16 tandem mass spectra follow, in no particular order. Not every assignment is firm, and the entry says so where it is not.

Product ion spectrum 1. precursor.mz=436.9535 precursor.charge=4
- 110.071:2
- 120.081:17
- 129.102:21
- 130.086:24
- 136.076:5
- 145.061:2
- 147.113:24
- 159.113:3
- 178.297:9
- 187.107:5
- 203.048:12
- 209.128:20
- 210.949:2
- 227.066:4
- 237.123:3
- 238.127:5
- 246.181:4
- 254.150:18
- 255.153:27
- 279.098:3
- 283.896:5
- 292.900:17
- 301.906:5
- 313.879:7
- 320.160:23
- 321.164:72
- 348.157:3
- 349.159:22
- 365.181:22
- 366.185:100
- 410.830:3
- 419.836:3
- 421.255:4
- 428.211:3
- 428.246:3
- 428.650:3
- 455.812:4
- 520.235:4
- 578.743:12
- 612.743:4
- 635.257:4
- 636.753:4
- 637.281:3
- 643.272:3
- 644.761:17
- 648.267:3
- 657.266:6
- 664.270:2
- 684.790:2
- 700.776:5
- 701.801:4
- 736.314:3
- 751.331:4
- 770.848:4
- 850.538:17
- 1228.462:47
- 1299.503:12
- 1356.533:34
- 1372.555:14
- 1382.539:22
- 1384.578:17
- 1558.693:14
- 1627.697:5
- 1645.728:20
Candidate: VSGVEC[Carbamidomethyl]MIIANDATVK plus a calcium ion in place of two protons (+37.947 Da), site not determined
Probability correct: 40%
Precursor neutral mass: 1743.785 Da
Annotated peaks: 147.113 -> y1+ | 246.181 -> y2+ | 637.281 -> y11++ | 701.801 -> y12++ | 751.331 -> y13++ | 1558.693 -> y14+ | 1645.728 -> y15+ | 187.107 -> b2+ | 129.102 -> y1-H2O+ | 130.086 -> y1-NH3+ | 1384.578 -> y12-H2O+ | 770.848 -> y14-H2O++ | 1627.697 -> y15-H2O+ | 159.113 -> a2+

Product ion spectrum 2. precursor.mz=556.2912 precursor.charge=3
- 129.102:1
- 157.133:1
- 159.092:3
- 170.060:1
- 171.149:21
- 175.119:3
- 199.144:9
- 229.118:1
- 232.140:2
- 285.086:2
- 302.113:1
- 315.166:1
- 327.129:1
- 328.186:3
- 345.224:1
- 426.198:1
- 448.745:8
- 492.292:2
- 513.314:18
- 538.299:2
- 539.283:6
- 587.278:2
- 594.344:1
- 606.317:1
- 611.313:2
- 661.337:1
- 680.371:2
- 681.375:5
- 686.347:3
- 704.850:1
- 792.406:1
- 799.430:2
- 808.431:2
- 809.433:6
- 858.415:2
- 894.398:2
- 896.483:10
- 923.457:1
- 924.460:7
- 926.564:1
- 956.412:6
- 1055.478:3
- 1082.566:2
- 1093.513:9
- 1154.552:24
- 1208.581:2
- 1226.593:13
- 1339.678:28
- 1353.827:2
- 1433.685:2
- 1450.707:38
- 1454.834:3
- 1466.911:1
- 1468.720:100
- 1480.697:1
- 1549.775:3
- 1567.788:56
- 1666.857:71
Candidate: VVEIAPAAHLDPQLR plus a calcium ion in place of two protons (+37.947 Da), site not determined
Probability correct: 40%
Precursor neutral mass: 1665.852 Da
Annotated peaks: 175.119 -> y1+ | 513.314 -> y4+ | 1226.593 -> y11+ | 1339.678 -> y12+ | 1468.720 -> y13+ | 1567.788 -> y14+ | 199.144 -> b2+ | 328.186 -> b3+ | 1154.552 -> b11+ | 1208.581 -> y11-H2O+ | 661.337 -> y12-H2O++ | 1450.707 -> y13-H2O+ | 1549.775 -> y14-H2O+ | 492.292 -> b10-H2O++ | 171.149 -> a2+ | 1666.857 -> precursor+ | 229.118 -> internal VE

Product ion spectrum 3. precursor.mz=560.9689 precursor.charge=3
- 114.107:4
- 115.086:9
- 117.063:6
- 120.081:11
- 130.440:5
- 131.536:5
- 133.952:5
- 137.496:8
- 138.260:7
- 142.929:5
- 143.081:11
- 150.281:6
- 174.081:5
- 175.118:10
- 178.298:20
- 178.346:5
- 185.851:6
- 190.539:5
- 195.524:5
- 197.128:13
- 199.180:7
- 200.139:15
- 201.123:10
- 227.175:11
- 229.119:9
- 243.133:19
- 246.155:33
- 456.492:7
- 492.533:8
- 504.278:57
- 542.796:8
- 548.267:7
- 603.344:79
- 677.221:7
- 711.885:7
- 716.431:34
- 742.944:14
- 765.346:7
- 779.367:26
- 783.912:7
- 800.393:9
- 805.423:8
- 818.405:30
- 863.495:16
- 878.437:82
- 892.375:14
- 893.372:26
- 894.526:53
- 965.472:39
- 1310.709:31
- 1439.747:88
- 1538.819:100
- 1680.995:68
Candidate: AAVENLPTFLVELSR plus a sodium ion in place of a proton (+21.982 Da), site not determined
Probability correct: 90%
From protein: Importin subunit beta-1 (KPNB1, Q14974)
Position in protein: 28-42
Protein's organism: Homo sapiens
Precursor neutral mass: 1679.885 Da
Annotated peaks: 175.118 -> y1+ | 504.278 -> y4+ | 603.344 -> y5+ | 716.431 -> y6+ | 863.495 -> y7+ | 1439.747 -> y12+ | 1538.819 -> y13+ | 805.423 -> y14++ | 143.081 -> b2+ | 818.405 -> b8+ | 965.472 -> b9+ | 800.393 -> b8-H2O+ | 115.086 -> a2+ | 201.123 -> internal LS | 229.119 -> internal VE | 243.133 -> internal EL | 120.081 -> immonium F

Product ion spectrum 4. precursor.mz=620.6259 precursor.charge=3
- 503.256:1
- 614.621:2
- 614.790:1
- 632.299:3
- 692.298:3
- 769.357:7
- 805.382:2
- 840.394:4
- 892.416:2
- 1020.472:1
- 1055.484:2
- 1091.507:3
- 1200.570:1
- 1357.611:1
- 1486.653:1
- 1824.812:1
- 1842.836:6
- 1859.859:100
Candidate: [Carbamidomethyl]-RFDSELSQAHEEAQR
Probability correct: 50%
Competing matches: RFD[Carbamidomethyl]SELSQAHEEAQR (prob. 15%); RFDSE[Carbamidomethyl]LSQAHEEAQR (prob. 10%)
The fragments leave the site open.
Precursor neutral mass: 1858.856 Da
Annotated peaks, taking the likeliest candidate: 503.256 -> y4+ | 632.299 -> y5+ | 769.357 -> y6+ | 840.394 -> y7+ | 1055.484 -> y9+ | 692.298 -> b5+ | 805.382 -> b6+ | 892.416 -> b7+ | 1020.472 -> b8+ | 1091.507 -> b9+ | 614.790 -> b10++ | 1357.611 -> b11+ | 1486.653 -> b12+ | 614.621 -> precursor-H2O+++ | 1859.859 -> precursor+

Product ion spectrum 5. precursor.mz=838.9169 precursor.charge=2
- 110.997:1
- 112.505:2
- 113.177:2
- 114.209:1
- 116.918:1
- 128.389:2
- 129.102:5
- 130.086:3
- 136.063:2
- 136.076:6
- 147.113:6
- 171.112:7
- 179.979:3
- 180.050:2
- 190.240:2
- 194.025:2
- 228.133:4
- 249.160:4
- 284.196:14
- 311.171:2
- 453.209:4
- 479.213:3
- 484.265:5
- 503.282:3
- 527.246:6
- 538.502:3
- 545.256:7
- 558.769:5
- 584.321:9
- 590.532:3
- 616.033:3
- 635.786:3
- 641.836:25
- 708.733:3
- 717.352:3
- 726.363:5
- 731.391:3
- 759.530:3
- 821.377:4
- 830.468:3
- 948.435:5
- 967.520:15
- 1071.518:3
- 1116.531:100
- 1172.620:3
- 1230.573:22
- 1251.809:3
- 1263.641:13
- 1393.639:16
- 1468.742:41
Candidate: AVIYNPATQADWT[Formyl]AK
Probability correct: 20%
Competing matches: AVIYNPAT[Formyl]QADWTAK (prob. 15%)
The fragments leave the site open.
Precursor neutral mass: 1675.819 Da
Annotated peaks, taking the likeliest candidate: 147.113 -> y1+ | 948.435 -> y8+ | 1116.531 -> y10+ | 558.769 -> y10++ | 1230.573 -> y11+ | 1393.639 -> y12+ | 171.112 -> b2+ | 284.196 -> b3+ | 129.102 -> y1-H2O+ | 130.086 -> y1-NH3+ | 136.076 -> immonium Y

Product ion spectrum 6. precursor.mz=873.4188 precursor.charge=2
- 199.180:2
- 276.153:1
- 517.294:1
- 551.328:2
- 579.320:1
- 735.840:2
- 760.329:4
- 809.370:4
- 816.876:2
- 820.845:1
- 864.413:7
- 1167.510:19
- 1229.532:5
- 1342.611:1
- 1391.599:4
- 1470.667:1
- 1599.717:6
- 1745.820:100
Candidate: LIQSHPESAEDLQEK + a sodium ion in place of a proton (+21.982 Da) (site open)
Probability correct: 90%
From protein: Spectrin alpha chain, non-erythrocytic 1 (SPTAN1, Q13813)
Position in protein: 1299-1313
Protein's organism: Homo sapiens
Precursor neutral mass: 1744.823 Da
Annotated peaks: 276.153 -> y2+ | 517.294 -> y4+ | 1167.510 -> y10+ | 1391.599 -> y12+ | 760.329 -> y13++ | 816.876 -> y14++ | 579.320 -> b5+ | 1229.532 -> b11+ | 1342.611 -> b12+ | 1470.667 -> b13+ | 735.840 -> b13++ | 1599.717 -> b14+ | 199.180 -> a2+ | 551.328 -> a5+ | 864.413 -> precursor-H2O++ | 1745.820 -> precursor+

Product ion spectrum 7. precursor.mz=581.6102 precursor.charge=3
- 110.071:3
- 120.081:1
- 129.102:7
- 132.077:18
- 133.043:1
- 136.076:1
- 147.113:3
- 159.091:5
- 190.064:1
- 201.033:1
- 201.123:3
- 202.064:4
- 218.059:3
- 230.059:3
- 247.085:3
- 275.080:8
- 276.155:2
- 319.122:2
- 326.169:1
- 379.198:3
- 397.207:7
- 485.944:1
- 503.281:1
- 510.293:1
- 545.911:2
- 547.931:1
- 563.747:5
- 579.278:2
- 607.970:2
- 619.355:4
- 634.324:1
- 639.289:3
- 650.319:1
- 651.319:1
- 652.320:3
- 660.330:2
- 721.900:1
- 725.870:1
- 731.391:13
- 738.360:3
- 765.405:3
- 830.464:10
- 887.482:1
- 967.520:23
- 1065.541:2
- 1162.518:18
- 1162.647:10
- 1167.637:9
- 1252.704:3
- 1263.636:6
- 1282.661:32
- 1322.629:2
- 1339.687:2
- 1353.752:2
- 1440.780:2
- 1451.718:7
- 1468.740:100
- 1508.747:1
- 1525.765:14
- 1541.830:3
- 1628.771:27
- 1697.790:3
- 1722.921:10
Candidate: unidentified
Precursor neutral mass: 1741.809 Da

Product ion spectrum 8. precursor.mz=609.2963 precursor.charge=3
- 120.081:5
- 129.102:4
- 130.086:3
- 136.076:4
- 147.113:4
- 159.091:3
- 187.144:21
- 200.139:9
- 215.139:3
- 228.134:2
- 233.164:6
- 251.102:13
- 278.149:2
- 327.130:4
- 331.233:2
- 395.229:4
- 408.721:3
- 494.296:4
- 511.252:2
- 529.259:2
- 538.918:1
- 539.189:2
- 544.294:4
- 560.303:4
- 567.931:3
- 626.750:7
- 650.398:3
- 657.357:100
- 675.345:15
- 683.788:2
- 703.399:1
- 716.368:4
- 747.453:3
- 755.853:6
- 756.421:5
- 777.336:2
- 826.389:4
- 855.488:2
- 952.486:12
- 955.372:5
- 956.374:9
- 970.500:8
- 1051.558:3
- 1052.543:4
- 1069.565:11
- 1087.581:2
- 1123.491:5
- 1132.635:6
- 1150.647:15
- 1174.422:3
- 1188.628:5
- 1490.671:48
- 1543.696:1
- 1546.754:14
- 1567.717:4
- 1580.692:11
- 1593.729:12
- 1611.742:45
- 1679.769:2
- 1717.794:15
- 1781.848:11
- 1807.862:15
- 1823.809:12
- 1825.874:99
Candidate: unassigned
Precursor neutral mass: 1824.867 Da

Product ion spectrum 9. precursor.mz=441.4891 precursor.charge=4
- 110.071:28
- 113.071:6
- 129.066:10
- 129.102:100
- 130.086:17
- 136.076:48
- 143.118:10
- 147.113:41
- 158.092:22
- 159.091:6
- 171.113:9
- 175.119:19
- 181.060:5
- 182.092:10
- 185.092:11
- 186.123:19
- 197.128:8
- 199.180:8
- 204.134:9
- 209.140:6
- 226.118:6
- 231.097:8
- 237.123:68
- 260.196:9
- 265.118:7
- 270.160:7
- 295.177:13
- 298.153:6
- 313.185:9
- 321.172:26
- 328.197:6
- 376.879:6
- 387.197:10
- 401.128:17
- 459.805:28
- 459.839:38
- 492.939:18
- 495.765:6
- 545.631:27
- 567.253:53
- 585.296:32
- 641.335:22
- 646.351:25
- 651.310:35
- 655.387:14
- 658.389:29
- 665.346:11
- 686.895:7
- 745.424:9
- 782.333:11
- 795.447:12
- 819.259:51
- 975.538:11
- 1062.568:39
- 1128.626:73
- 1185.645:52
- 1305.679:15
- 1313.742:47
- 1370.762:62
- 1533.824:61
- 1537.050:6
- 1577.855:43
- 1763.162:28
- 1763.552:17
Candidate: [Carbamidomethyl]-GATYGKPVHHGVNQLK
Probability correct: 50%
Competing matches: GATYGKPVH[Carbamidomethyl]HGVNQLK (prob. 15%); GATYGK[Carbamidomethyl]PVHHGVNQLK (prob. 10%)
The fragments leave the site open.
Precursor neutral mass: 1761.927 Da
Annotated peaks, taking the likeliest candidate: 147.113 -> y1+ | 260.196 -> y2+ | 658.389 -> y6+ | 795.447 -> y7+ | 1128.626 -> y10+ | 376.879 -> y10+++ | 1313.742 -> y12+ | 492.939 -> y13+++ | 1577.855 -> y14+ | 129.102 -> y1-H2O+ | 130.086 -> y1-NH3+ | 158.092 -> a2+ | 110.071 -> immonium H | 136.076 -> immonium Y

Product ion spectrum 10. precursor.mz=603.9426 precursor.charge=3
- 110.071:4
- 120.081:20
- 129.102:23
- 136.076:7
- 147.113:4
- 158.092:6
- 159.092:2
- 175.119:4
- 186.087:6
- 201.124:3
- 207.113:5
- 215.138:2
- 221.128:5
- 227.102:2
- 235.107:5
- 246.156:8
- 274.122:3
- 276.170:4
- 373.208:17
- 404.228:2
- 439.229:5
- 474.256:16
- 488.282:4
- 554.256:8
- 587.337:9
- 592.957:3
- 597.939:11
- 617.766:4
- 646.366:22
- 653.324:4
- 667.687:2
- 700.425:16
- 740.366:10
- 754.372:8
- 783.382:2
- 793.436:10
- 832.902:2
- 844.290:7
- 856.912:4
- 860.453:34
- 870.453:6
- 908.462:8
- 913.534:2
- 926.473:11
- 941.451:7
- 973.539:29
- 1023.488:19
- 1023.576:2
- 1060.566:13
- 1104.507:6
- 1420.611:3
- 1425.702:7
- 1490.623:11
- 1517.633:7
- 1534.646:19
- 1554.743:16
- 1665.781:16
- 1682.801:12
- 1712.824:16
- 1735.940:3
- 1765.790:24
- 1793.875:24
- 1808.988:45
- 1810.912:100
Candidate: FKNWDDVLTVDYTR with a calcium ion in place of two protons (+37.947 Da); the site is not settled
Probability correct: 75%
Precursor neutral mass: 1808.806 Da
Annotated peaks: 175.119 -> y1+ | 439.229 -> y3+ | 554.256 -> y4+ | 653.324 -> y5+ | 754.372 -> y6+ | 617.766 -> y10++ | 1420.611 -> y11+ | 276.170 -> b2+ | 844.290 -> b6+ | 1534.646 -> b12+ | 158.092 -> y1-NH3+ | 1517.633 -> b12-NH3+ | 597.939 -> precursor-H2O+++ | 120.081 -> immonium F | 136.076 -> immonium Y | 159.092 -> immonium W

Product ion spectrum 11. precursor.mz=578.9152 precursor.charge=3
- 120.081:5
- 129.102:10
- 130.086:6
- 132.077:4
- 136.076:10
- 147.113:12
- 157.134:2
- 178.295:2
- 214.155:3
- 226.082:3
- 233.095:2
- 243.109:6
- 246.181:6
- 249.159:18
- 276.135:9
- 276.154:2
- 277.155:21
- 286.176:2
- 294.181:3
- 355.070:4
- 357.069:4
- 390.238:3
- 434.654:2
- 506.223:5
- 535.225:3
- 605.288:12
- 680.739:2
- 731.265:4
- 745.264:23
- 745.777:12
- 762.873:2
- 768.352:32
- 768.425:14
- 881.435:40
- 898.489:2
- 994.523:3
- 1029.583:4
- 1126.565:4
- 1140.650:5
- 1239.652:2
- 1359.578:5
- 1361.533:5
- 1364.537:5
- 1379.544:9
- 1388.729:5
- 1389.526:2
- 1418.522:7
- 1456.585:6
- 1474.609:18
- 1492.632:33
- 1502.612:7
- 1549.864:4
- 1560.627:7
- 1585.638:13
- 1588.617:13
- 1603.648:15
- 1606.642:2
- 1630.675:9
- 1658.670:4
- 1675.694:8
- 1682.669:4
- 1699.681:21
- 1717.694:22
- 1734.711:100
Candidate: NQLEESEFTC[Carbamidomethyl]AAAVK + a calcium ion in place of two protons (+37.947 Da) (site open)
Probability correct: 40%
Precursor neutral mass: 1733.724 Da
Annotated peaks: 147.113 -> y1+ | 246.181 -> y2+ | 1379.544 -> y12+ | 1492.632 -> y13+ | 243.109 -> b2+ | 1418.522 -> b12+ | 1588.617 -> b14+ | 129.102 -> y1-H2O+ | 130.086 -> y1-NH3+ | 1361.533 -> y12-H2O+ | 1474.609 -> y13-H2O+ | 1603.648 -> y14-NH3+ | 226.082 -> b2-NH3+ | 1560.627 -> a14+ | 120.081 -> immonium F

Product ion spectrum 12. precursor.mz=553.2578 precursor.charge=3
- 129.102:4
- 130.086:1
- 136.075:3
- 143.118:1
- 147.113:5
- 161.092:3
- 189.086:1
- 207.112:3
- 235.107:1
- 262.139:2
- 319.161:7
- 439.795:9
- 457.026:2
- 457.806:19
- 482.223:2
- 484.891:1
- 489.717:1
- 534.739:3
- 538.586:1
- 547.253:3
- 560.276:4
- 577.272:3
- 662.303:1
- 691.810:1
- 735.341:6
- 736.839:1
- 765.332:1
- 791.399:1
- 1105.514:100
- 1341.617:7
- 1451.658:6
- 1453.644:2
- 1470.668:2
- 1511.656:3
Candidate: STQGVTLTDLQEAEK with a calcium ion in place of two protons (+37.947 Da); the site is not settled
Probability correct: 40%
Precursor neutral mass: 1656.752 Da
Annotated peaks: 147.113 -> y1+ | 1341.617 -> y12+ | 735.341 -> y13++ | 189.086 -> b2+ | 1511.656 -> b14+ | 129.102 -> y1-H2O+ | 130.086 -> y1-NH3+ | 662.303 -> y12-H2O++ | 1451.658 -> y13-H2O+ | 161.092 -> a2+ | 547.253 -> precursor-H2O+++

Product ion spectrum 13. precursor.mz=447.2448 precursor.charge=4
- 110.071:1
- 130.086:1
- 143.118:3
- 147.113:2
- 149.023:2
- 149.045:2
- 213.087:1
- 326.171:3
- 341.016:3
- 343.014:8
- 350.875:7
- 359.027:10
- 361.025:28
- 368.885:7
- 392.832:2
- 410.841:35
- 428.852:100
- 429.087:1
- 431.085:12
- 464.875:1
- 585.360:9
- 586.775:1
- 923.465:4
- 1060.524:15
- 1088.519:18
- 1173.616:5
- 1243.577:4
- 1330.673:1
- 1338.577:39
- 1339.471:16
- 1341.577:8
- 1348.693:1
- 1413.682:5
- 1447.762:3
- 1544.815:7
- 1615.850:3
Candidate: no reliable match
Precursor neutral mass: 1784.950 Da

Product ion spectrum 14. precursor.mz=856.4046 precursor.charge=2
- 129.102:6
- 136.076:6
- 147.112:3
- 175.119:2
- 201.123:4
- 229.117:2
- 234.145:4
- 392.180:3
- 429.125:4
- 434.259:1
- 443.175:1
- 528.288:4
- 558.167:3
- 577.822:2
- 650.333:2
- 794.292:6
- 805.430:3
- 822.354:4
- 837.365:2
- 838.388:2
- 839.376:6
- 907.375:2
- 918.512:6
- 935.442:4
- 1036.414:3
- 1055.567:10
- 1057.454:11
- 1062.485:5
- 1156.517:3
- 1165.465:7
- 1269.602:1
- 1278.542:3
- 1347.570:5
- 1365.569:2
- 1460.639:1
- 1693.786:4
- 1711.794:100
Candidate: EDSD[Dehydrated]EVHLEELSLSK
Probability correct: 25%
Competing matches: ED[Dehydrated]SDEVHLEELSLSK (prob. 25%); EDS[Dehydrated]DEVHLEELSLSK (prob. 15%); EDSDE[Dehydrated]VHLEELSLSK (prob. 15%)
The fragments leave the site open.
Precursor neutral mass: 1710.795 Da
Annotated peaks, taking the likeliest candidate: 147.112 -> y1+ | 234.145 -> y2+ | 434.259 -> y4+ | 805.430 -> y7+ | 918.512 -> y8+ | 1055.567 -> y9+ | 528.288 -> y9++ | 577.822 -> y10++ | 429.125 -> b4+ | 558.167 -> b5+ | 794.292 -> b7+ | 907.375 -> b8+ | 1036.414 -> b9+ | 1165.465 -> b10+ | 1278.542 -> b11+ | 1365.569 -> b12+ | 129.102 -> y1-H2O+ | 1347.570 -> b12-H2O+ | 1460.639 -> b13-H2O+ | 1711.794 -> precursor+

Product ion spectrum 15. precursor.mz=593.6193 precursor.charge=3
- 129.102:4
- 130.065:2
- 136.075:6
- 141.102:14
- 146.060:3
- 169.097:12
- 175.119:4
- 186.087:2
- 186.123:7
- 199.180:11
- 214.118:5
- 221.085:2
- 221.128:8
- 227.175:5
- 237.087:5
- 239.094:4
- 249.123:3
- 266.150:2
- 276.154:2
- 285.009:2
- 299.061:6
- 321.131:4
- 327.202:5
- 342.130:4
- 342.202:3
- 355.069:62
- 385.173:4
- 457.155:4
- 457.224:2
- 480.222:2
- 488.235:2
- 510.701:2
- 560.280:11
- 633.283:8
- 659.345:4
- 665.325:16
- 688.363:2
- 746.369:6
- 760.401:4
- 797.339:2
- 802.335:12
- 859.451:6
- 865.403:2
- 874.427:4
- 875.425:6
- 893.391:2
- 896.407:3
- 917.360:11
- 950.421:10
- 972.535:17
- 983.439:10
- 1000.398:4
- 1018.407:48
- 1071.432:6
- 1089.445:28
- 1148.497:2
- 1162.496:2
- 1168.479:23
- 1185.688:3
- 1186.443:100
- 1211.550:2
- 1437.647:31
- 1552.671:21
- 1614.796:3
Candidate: LLDPEDISVDH[Carbamidomethyl]PDEK
Probability correct: 60%
Competing matches: LLDPEDISVD[Carbamidomethyl]HPDEK (prob. 15%)
The fragments leave the site open.
Precursor neutral mass: 1777.836 Da
Annotated peaks, taking the likeliest candidate: 276.154 -> y2+ | 488.235 -> y4+ | 797.339 -> y6+ | 896.407 -> y7+ | 983.439 -> y8+ | 1211.550 -> y10+ | 1437.647 -> y12+ | 1552.671 -> y13+ | 227.175 -> b2+ | 342.202 -> b3+ | 129.102 -> y1-H2O+ | 199.180 -> a2+

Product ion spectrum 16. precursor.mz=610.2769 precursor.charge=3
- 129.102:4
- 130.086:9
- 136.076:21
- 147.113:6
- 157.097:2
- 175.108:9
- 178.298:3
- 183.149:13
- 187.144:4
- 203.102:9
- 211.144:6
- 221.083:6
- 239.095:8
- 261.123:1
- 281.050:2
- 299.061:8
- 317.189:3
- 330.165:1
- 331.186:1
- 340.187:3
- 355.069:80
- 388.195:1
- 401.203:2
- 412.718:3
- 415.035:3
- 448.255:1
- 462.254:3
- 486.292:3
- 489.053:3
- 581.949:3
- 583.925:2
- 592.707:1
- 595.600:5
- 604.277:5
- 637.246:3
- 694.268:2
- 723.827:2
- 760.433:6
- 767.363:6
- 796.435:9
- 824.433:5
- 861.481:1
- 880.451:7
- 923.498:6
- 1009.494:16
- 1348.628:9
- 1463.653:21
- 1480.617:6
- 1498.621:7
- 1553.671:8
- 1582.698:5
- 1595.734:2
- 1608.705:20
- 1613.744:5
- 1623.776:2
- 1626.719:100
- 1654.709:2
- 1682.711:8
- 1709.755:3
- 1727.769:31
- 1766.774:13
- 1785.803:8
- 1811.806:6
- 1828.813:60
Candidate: unassigned
Precursor neutral mass: 1827.809 Da

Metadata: organism=Homo sapiens. Affinity purification-mass spectrometry of Twin-Strep-tagged PD-1 expressed in Jurkat T cells to define the PD-1 interactome after contact with Raji B cells, with or without PD-L1 and the superantigen SEE. Cells were lysed before or 2 and 5 min after contact, with untagged PD-1 Jurkat cells as specificity controls, in three biological replicates. The runs here are peak lists from data-dependent runs used for spectral library building. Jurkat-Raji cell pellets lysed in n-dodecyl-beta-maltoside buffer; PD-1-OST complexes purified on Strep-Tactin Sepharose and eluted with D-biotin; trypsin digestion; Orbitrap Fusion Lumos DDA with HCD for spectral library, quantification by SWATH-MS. Peptides were produced with trypsin as the protease. The experiment used Orbitrap Fusion Lumos as its mass spectrometer. Fragments with a clear isotope pattern were recalculated as singly charged ions.